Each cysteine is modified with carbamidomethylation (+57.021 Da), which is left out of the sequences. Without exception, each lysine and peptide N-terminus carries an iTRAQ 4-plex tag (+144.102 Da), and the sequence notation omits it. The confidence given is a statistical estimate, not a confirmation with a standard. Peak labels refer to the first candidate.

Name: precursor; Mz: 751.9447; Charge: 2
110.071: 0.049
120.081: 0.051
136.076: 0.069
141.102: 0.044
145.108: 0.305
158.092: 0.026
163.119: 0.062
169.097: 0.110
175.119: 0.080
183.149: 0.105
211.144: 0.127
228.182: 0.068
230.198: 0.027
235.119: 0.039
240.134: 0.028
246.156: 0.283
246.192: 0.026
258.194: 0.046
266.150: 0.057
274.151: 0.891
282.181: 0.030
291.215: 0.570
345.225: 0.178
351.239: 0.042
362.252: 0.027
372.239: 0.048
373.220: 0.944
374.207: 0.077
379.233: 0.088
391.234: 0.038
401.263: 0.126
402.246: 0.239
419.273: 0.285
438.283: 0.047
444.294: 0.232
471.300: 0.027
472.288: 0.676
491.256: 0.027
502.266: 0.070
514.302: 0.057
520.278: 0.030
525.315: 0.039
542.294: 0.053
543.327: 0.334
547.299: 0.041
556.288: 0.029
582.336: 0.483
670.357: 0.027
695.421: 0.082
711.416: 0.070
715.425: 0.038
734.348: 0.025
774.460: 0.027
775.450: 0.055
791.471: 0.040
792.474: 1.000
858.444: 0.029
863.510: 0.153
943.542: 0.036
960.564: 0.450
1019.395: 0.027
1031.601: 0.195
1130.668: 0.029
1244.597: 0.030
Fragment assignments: Imm-Y = 136.076, int AP-CO = 141.102, whole tag = 145.108, int AP = 169.097, int PL-CO = 183.149, int PL = 211.144, int APA = 240.134, a1 = 246.156, int PAP = 266.150, b1 = 274.151, int APL = 282.181, y1 = 291.215, a2 = 345.225, b2 = 373.220, int PLY = 374.207, int PAPL = 379.233, y2-H2O = 401.263, y2-NH3 = 402.246, y2 = 419.273, a3 = 444.294, b3 = 472.288, int PLYQ = 502.266, b4-H2O = 525.315, int PAPLY = 542.294, b4 = 543.327, y3 = 582.336, int PAPLYQ = 670.357, y4 = 695.421, b6 = 711.416, y5-NH3 = 775.450, y5 = 792.474, y6 = 863.510, y7-NH3 = 943.542, y7 = 960.564, y8 = 1031.601, y9 = 1130.668
Assignment: EVVAPAPLYQK
Assignment confidence: firm, 99%
Could also be: none in contention
PTMs: only the fixed ones | Molecular formula: C65[13C]6H115N15[15N]2O18 | Matched intensity: 89% | Backbone bonds with an ion: 10 of 10 | Protein match: Leucine rich repeat containing 37A (Lrrc37a, B1AWG4) | Neutral mass: 1501.875 Da | Stretches of unproven order: none

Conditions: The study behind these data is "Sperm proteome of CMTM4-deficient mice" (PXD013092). Sampled organism(s): Mus musculus. Experimental condition: material: sperm; itraq mix: Cmtm4 knockout and wild type. Cleaved with trypsin. Mass spectrometer: Q Exactive.